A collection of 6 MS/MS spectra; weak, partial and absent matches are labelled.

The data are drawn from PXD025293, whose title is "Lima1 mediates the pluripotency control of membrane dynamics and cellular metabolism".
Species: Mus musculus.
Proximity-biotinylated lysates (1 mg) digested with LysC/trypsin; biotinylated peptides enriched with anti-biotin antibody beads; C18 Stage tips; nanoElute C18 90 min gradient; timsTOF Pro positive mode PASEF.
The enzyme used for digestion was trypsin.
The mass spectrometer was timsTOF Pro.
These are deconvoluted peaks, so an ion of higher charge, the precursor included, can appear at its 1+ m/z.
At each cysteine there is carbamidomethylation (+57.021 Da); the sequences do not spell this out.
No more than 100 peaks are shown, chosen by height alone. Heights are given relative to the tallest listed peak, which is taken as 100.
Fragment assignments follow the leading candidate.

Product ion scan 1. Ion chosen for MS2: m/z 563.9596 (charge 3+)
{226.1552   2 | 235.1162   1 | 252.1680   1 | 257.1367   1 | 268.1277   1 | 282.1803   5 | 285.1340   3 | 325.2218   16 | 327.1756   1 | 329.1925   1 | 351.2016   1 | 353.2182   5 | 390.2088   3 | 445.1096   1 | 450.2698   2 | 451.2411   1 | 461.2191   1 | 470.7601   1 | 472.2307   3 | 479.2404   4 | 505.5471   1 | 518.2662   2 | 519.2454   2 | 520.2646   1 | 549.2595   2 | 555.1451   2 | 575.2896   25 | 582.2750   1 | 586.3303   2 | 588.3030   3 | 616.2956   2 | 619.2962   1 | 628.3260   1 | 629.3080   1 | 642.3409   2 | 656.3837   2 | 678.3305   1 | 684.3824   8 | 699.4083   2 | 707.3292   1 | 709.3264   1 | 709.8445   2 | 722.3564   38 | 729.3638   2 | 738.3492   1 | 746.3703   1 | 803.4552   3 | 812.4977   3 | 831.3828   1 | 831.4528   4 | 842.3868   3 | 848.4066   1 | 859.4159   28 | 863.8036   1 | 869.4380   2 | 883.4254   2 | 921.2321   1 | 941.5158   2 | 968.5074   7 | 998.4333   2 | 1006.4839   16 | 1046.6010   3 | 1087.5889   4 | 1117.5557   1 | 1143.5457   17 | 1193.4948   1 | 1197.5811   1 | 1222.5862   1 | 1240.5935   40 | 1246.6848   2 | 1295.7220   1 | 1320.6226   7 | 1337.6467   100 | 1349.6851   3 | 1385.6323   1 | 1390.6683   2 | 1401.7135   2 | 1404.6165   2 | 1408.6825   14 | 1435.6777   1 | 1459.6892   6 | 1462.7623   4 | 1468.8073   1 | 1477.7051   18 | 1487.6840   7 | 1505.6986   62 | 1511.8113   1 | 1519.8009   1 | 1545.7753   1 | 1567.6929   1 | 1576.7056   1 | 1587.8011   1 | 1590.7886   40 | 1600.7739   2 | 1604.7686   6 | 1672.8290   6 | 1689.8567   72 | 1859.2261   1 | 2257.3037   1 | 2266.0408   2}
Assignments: 390.21 = y3 +TNR, 518.27 = y4 +Q, 575.29 = y5 +G, 722.36 = y6 +F, 859.42 = y7 +H, 1006.48 = y8 +F, 1143.55 = y9 +H, 1240.59 = y10 +P, 1337.65 = y11 +P, 1408.68 = y12 +A, 1477.71 = y13 +S[-18.0106], 1590.79 = y14 +L, 282.18 = b3 +VLS[-18.0106], 353.22 = b4 +A, 450.27 = b5 +P, 684.38 = b7 +PH, 831.45 = b8 +F, 968.51 = b9 +H, 1401.71 = b13, 842.39 = y7-NH3, 1222.59 = y10-H2O, 1320.62 = y11-NH3, 1390.67 = y12-H2O, 1459.69 = y13-H2O, 325.22 = a4, 656.38 = a7, 803.46 = a8, 1689.86 = precursor, 235.12 = int. PH, 257.14 = int. HF-CO, 285.13 = int. HF, 351.20 = int. LS[-18.0106]AP, 479.24 = int. PPHF, 519.25 = int. PHFH, 616.30 = int. PPHFH
Ranked matches:
1. VLS[-18.0106]APPHFHFGQTNR, 0.90

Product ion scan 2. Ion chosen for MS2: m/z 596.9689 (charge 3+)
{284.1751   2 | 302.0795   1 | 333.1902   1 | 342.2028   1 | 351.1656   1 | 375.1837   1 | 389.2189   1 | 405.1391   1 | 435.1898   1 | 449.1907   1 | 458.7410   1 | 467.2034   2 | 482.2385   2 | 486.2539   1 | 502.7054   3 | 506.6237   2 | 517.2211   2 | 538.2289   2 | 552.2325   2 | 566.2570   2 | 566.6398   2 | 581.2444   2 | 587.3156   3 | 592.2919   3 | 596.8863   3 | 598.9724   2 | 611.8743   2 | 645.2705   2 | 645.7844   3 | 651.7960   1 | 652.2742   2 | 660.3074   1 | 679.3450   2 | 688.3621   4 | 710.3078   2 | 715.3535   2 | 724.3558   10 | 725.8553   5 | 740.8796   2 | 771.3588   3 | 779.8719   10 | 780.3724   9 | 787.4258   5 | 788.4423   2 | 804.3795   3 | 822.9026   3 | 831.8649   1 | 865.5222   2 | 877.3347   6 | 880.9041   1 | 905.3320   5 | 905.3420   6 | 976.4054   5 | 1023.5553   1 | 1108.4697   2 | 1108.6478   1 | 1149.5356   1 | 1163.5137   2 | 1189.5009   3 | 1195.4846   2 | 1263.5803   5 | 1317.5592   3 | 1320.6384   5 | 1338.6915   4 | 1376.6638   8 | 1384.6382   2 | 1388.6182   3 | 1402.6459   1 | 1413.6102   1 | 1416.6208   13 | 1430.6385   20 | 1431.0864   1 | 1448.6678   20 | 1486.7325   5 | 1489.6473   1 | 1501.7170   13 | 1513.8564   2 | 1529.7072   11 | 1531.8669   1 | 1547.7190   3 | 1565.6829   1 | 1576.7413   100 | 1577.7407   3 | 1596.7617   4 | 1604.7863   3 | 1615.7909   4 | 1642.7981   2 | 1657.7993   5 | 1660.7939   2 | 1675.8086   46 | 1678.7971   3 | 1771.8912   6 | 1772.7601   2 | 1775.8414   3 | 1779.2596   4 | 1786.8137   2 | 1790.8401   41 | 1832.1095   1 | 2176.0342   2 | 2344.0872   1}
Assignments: 865.52 = y7, 1263.58 = y10 +CAE[+37.9469], 1376.66 = y11 +L, 724.36 = y12++ +A, 1576.74 = y13 +E, 1675.81 = y14 +V, 342.20 = b3 +LVE, 1189.50 = b10, 651.80 = b11++ +I, 1416.62 = b12 +N, 1529.71 = b13 +L, 1642.80 = b14 +I, 715.35 = y12-H2O++, 779.87 = y13-H2O++, 1657.80 = y14-H2O, 1501.72 = a13, 780.37 = y13-H2O++ isotope, 1577.74 = y13 isotope
Ranked matches:
1. LVEALCAEHQINLIK and a calcium ion in place of two protons (+37.947 Da), position not fixed by the fragments, 0.90

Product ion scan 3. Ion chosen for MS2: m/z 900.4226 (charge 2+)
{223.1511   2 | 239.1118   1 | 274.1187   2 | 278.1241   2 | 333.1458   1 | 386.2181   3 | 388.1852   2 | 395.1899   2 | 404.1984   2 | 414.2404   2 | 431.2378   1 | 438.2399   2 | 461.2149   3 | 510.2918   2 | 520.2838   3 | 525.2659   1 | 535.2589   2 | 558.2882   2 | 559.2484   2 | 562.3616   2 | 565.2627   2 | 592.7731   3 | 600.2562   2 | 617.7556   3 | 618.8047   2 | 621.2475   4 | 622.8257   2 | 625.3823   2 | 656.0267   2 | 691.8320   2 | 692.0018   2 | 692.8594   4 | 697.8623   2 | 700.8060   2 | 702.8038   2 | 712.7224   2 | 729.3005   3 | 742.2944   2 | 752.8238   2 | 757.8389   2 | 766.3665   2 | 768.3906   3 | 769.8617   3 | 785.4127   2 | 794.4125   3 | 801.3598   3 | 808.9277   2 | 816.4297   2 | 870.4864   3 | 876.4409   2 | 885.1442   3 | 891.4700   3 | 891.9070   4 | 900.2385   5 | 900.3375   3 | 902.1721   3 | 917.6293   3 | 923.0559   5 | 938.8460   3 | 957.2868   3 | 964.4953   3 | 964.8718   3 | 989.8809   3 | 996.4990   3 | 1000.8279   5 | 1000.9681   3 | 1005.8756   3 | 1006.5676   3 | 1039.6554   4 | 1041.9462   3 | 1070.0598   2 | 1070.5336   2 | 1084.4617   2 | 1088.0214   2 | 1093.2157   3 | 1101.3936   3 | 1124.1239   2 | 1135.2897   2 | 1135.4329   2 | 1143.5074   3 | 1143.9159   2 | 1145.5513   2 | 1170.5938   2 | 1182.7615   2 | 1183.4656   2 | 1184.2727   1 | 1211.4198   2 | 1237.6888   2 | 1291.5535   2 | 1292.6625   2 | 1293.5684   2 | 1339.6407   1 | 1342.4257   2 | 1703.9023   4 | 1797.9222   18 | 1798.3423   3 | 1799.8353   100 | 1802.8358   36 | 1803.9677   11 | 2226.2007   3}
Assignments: 404.20 = y3 +PCK, 461.21 = y4 +G, 621.25 = y5 +C, 752.82 = y12++, 510.29 = b5, 794.41 = b7 +FH, 1339.64 = b11, 891.91 = precursor-NH3++, 1799.84 = precursor
Ranked matches:
1. PVVVDFHAQWCGPCK, 0.35

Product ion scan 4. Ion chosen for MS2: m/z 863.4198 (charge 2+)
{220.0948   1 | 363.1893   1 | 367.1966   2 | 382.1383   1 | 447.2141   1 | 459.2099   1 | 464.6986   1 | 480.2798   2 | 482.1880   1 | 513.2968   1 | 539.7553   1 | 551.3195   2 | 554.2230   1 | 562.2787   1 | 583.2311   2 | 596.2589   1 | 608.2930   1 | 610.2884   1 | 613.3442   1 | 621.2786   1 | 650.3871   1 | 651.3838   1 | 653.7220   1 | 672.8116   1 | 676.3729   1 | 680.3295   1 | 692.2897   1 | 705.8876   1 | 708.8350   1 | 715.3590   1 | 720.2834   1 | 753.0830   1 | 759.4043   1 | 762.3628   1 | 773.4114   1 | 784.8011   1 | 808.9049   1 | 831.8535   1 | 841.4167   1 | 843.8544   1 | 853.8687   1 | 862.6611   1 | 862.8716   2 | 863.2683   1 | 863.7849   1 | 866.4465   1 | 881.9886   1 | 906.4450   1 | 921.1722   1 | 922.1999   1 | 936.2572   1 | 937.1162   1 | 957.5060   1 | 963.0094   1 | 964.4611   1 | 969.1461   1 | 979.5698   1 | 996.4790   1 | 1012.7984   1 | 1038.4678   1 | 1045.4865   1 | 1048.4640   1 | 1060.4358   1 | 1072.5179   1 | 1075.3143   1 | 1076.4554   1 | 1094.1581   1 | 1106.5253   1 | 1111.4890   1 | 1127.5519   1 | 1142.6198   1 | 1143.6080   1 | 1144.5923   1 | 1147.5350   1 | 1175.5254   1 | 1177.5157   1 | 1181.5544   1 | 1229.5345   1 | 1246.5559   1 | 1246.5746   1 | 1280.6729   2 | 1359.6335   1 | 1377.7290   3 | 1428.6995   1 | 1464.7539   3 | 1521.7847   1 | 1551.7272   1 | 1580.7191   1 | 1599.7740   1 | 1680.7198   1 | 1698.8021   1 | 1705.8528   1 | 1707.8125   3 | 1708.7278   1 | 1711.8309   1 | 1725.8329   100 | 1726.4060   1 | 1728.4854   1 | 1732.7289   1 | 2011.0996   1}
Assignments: 367.20 = y3 +GYK, 480.28 = y4 +I, 551.32 = y5 +A, 650.39 = y6 +V, 1143.61 = y10, 1280.67 = y11 +H, 1377.73 = y12 +P, 1464.75 = y13 +S, 583.23 = b5, 720.28 = b6 +H, 482.19 = b8++ +EN, 1076.46 = b9 +L, 1175.53 = b10 +V, 1246.56 = b11 +A, 1359.63 = b12 +I, 680.33 = b12++, 708.84 = b13++ +G, 1229.53 = b11-NH3, 692.29 = a6, 1048.46 = a9, 1147.54 = a10, 1725.83 = precursor
Ranked matches:
1. TCSPHHENLVAIGYK, 0.90

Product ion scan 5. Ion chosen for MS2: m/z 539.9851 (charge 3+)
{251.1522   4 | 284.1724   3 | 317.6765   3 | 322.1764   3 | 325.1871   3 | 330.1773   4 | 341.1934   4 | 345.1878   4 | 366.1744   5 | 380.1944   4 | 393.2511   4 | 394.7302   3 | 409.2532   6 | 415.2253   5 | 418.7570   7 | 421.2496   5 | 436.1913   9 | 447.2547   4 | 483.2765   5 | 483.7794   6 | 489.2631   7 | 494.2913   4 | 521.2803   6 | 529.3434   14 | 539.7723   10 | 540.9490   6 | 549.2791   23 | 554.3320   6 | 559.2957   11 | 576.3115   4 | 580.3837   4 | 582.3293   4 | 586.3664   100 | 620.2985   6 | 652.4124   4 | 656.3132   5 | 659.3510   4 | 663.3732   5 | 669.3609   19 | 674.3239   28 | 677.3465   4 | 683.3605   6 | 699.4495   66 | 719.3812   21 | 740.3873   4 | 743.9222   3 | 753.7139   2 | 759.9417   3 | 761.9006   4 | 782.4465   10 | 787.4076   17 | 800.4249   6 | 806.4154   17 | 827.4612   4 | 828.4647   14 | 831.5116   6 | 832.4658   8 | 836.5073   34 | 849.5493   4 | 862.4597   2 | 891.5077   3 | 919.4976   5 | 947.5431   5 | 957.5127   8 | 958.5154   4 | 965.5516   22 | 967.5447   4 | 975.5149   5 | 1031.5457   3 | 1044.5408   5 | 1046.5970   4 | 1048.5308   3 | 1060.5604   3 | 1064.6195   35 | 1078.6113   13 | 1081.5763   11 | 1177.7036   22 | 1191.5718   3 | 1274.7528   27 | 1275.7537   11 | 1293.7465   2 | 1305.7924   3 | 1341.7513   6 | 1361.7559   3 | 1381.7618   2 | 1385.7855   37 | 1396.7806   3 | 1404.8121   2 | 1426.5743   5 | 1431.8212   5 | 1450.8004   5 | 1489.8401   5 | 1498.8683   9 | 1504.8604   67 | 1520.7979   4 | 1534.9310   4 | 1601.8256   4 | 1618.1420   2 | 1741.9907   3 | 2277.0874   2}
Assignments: 529.34 = y4, 586.37 = y5 +G, 699.45 = y6 +L, 836.51 = y7 +H, 418.76 = y7++, 965.55 = y8 +E, 483.28 = y8++, 1064.62 = y9 +V, 1177.70 = y10 +I, 1274.75 = y11 +P, 1504.86 = y13 +FT[-18.0106], 554.33 = b5, 782.45 = b7 +VE, 919.50 = b8 +H, 947.54 = y8-H2O, 743.92 = y13-H2O++, 891.51 = a8, 366.17 = int. VEH, 380.19 = int. EHL, 393.25 = int. T[-18.0106]PIV, 576.31 = int. PIVEH, 1275.75 = y11 isotope
Ranked matches:
1. IFT[-18.0106]PIVEHLGLQIR, 0.85

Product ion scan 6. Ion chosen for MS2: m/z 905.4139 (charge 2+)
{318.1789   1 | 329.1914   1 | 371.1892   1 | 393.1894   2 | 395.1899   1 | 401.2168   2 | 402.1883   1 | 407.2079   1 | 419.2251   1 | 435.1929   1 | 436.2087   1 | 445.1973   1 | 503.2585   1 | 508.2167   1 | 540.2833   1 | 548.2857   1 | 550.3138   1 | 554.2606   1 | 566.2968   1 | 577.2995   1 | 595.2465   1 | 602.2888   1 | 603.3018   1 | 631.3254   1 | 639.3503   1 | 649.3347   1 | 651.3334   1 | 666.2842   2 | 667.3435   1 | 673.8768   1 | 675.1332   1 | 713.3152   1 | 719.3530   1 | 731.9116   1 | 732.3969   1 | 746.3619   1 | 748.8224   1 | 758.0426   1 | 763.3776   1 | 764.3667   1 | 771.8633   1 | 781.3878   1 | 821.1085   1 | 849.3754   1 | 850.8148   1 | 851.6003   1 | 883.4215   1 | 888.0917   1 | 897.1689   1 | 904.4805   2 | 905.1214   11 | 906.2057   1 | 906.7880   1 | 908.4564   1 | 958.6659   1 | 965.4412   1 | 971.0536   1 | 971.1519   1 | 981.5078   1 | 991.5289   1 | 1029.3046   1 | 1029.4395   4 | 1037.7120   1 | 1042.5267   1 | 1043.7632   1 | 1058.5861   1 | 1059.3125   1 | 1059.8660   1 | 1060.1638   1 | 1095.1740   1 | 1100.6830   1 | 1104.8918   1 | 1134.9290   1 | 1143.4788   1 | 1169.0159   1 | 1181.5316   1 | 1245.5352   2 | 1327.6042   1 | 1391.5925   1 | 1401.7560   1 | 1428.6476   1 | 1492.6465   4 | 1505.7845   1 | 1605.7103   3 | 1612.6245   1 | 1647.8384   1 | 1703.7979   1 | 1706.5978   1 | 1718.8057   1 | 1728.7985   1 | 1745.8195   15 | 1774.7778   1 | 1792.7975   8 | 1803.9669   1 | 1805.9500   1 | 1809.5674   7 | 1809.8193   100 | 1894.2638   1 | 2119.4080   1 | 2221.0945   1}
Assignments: 393.19 = y3 +AM[+15.9949]R, 508.22 = y4 +D, 595.25 = y5 +S, 666.28 = y6 +A, 1029.44 = y9 +PEH, 1143.48 = y10 +N, 1391.59 = y12 +FT, 1492.65 = y13 +T, 1605.71 = y14 +I, 318.18 = b3 +GFI, 419.23 = b4 +T, 566.30 = b5 +F, 667.34 = b6 +T, 781.39 = b7 +N, 329.19 = y3-CH4SO, 602.29 = y6-CH4SO, 965.44 = y9-CH4SO, 1327.60 = y12-CH4SO, 1428.65 = y13-CH4SO, 401.22 = b4-H2O, 548.29 = b5-H2O, 649.33 = b6-H2O, 763.38 = b7-H2O, 764.37 = b7-NH3, 639.35 = a6, 1809.82 = precursor
Ranked matches:
1. GFITFTNPEHASDAM[+15.9949]R, 0.90